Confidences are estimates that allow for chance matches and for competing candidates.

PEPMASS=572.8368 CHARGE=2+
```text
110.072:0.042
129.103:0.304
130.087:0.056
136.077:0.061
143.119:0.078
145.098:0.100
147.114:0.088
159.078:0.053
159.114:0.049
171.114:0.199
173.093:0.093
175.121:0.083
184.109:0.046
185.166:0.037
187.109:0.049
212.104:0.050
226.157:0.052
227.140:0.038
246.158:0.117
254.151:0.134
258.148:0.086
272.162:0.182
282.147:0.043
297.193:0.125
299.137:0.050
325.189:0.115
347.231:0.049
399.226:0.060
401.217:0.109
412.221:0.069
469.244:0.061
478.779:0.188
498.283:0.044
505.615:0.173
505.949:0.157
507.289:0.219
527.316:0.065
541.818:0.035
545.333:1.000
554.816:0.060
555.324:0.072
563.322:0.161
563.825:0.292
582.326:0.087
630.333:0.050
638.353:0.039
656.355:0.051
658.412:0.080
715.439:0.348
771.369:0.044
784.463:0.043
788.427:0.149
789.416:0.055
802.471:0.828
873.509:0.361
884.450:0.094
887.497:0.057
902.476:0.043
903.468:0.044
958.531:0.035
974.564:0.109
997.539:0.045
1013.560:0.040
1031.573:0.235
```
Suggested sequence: LGTASGIPTTVK (confident, 99%)
Modified residues: none; Calculated monoisotopic mass: 1143.6499 Da; Mass error: +8.0 ppm; Share of listed intensity explained: 70%; Protein: FtsK gamma domain protein (DEACI_2087, A0A8S0X574); Residues: 324-335; Protein's organism: Acididesulfobacillus acetoxydans; Precursor neutral mass: 1143.659 Da; Order taken from the database: P8-T9, T10-V11
Assignments:
```text
110.072:0.042 = unknown
129.103:0.304 = y1-H2O
130.087:0.056 = y1-NH3
136.077:0.061 = unknown
143.119:0.078 = a2
145.098:0.100 = internal-TA-CO
147.114:0.088 = y1
159.078:0.053 = internal-GT
159.114:0.049 = unknown
171.114:0.199 = b2
173.093:0.093 = internal-TA
175.121:0.083 = unknown
184.109:0.046 = unknown
185.166:0.037 = unknown
187.109:0.049 = unknown
212.104:0.050 = unknown
226.157:0.052 = unknown
227.140:0.038 = unknown
246.158:0.117 = unknown
254.151:0.134 = b3-H2O
258.148:0.086 = internal-SGI
272.162:0.182 = b3
282.147:0.043 = unknown
297.193:0.125 = unknown
299.137:0.050 = unknown
325.189:0.115 = b4-H2O
347.231:0.049 = y3
399.226:0.060 = internal-PTTV
401.217:0.109 = unknown
412.221:0.069 = b5-H2O
469.244:0.061 = b6-H2O
478.779:0.188 = y10-H2O++
498.283:0.044 = unknown
505.615:0.173 = unknown
505.949:0.157 = unknown
507.289:0.219 = y11-H2O++
527.316:0.065 = unknown
541.818:0.035 = unknown
545.333:1.000 = y5
554.816:0.060 = unknown
555.324:0.072 = unknown
563.322:0.161 = unknown
563.825:0.292 = precursor-H2O++
582.326:0.087 = b7-H2O
630.333:0.050 = unknown
638.353:0.039 = unknown
656.355:0.051 = unknown
658.412:0.080 = y6
715.439:0.348 = y7
771.369:0.044 = unknown
784.463:0.043 = y8-H2O
788.427:0.149 = unknown
789.416:0.055 = unknown
802.471:0.828 = y8
873.509:0.361 = y9
884.450:0.094 = unknown
887.497:0.057 = unknown
902.476:0.043 = unknown
903.468:0.044 = unknown
958.531:0.035 = unknown
974.564:0.109 = y10
997.539:0.045 = unknown
1013.560:0.040 = y11-H2O
1031.573:0.235 = y11
```

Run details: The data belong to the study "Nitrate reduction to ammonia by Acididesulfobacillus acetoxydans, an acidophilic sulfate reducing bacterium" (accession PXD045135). Source species: Acididesulfobacillus acetoxydans. Sample details: strain: DSM 29876; material: cells; medium: anoxic basal medium with glycerol and yeast extract; time: mid-exponential phase; treatment: sulfate as electron acceptor (20 mM sulfate). Cleavage enzyme: trypsin. The peptide ions were fragmented by HCD; the mass spectrometer was Orbitrap Exploris 480.